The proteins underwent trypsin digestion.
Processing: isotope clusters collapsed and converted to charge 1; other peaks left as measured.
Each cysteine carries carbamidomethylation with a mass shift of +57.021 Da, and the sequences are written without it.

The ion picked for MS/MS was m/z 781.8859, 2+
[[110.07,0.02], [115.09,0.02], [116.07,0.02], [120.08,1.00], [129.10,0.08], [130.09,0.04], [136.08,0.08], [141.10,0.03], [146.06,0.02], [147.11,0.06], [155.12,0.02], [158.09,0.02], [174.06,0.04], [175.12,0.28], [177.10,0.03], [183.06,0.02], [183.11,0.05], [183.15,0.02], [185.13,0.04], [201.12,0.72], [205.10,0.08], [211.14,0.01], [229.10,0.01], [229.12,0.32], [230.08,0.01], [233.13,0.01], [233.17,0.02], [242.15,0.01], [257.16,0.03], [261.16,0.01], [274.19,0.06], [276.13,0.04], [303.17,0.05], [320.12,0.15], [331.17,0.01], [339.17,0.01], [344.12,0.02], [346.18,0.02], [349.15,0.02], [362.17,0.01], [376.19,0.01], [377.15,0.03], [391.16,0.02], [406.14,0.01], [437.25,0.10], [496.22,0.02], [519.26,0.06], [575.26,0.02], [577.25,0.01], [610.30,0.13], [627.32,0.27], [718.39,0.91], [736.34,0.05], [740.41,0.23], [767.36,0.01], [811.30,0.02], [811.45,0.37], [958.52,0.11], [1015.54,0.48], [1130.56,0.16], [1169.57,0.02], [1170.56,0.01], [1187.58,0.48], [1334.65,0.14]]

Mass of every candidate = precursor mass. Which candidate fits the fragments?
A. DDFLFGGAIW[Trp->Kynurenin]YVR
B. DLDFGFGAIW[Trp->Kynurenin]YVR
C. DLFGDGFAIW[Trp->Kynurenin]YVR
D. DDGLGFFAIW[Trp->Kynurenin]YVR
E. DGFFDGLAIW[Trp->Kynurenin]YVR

Option: C; peptide: DLFGDGFAIW[Trp->Kynurenin]YVR. Tally of matched b and y ions: 6 for A, 9 for B, 13 for C, 7 for D and 7 for E.

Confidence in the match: 90%
Annotated peaks: imm. F (120.08); a2 (201.12); y8 (1015.54); y10 (1187.58); y6 (811.45); b2 (229.12); y1 (175.12); y4 (627.32); y5 (740.41); y9 (1130.56); int FGD (320.12); y11 (1334.65); y4-17 (610.30); y7 (958.52); y3 (437.25); int FG (205.10); imm. Y (136.08); y2 (274.19); int GFA (276.13); int AI (185.13); y2-17 (257.16); int FG-28 (177.10); y10-18 (1169.57); y1-17 (158.09); int DGFA (391.16); int LF-28 (233.17); b3 (376.19); int LF (261.16); y10-17 (1170.56); int GDG (230.08)